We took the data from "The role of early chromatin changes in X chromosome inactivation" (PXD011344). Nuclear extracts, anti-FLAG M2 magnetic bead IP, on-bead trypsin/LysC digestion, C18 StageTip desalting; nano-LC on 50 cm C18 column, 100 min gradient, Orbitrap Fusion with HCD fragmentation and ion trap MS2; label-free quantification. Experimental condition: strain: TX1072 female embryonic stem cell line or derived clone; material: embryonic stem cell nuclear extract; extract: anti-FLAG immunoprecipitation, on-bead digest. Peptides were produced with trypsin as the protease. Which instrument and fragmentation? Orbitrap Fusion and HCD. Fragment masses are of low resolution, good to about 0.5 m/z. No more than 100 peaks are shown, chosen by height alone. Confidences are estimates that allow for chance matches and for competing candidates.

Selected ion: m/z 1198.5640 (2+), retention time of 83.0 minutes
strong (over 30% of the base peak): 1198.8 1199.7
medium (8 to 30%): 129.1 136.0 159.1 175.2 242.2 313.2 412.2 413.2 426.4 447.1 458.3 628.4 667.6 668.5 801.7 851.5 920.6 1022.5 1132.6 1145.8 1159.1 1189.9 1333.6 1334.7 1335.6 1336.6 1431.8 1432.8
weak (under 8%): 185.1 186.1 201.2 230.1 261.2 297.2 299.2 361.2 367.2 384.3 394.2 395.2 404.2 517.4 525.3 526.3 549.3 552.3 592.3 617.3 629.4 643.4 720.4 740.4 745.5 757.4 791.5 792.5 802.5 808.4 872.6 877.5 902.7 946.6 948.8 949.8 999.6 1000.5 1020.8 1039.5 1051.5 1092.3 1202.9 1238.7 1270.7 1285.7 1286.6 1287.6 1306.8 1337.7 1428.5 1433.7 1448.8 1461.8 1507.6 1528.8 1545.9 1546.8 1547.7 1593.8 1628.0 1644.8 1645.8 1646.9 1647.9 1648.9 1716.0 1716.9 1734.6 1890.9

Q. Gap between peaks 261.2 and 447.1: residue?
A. Gap: 185.9 | Match: tryptophan (W) | Residue mass: 186.1

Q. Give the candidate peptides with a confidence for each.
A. {"EMWYAGINPSDSVNSEVLGATR": "99%"}

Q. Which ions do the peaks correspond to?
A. 136.0 imm Y, 159.1 imm W, 175.2 y1, 261.2 b2, 404.2 y4, 447.1 b3, 517.4 y5, 592.3 b4-H2O, 720.4 b6-H2O, 745.5 y7, 851.5 b7, 946.6 y9, 1132.6 y11, 1189.9 prec-H2O++, 1333.6 b12-H2O, 1334.7 y13, 1335.6 y13 iso1, 1431.8 y14, 1432.8 y14 iso1, 1528.8 y15-NH3, 1545.9 y15, 1547.7 b14-NH3, 1716.0 y17